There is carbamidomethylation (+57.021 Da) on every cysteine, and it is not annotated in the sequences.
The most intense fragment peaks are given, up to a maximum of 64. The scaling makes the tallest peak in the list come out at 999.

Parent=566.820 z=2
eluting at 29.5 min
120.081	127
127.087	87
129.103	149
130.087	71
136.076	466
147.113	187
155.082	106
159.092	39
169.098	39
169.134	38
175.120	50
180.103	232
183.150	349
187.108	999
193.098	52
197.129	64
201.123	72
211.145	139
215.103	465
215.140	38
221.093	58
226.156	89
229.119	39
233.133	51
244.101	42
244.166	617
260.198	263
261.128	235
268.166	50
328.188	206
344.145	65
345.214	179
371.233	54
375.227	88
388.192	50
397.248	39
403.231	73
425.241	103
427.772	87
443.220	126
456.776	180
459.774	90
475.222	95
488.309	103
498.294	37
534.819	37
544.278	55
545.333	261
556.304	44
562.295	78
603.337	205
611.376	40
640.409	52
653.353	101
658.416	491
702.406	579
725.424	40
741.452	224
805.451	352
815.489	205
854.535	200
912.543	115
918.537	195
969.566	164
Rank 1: YGPIVDIDLK
Probability correct: 90%
Monoisotopic mass: 1131.6176 Da; Neutral mass: 1131.625 Da; Residues the ladder does not order: none
Marked peaks: 147.113 -> y1 | 260.198 -> y2 | 375.227 -> y3 | 488.309 -> y4 | 603.337 -> y5 | 702.406 -> y6 | 815.489 -> y7 | 912.543 -> y8 | 456.776 -> y8^2 | 969.566 -> y9 | 221.093 -> b2 | 129.103 -> y1-H2O | 130.087 -> y1-NH3 | 193.098 -> a2 | 268.166 -> int(GPI) | 344.145 -> int(DID) | 425.241 -> int(PIVD) | 653.353 -> int(PIVDID) | 136.076 -> imm(Y)
Likely also present: DVLM[Oxidation]ISLTPK, charge 2, m/z 566.82; its peaks: 215.103 -> b2 | 244.166 -> y2 | 328.188 -> b3 | 345.214 -> y3 | 475.222 -> b4 | 545.333 -> y5 | 658.416 -> y6 | 805.451 -> y7 | 918.537 -> y8

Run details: The protein sample was treated with trypsin for digestion. Instrument = Orbitrap Fusion Lumos; fragmentation = HCD.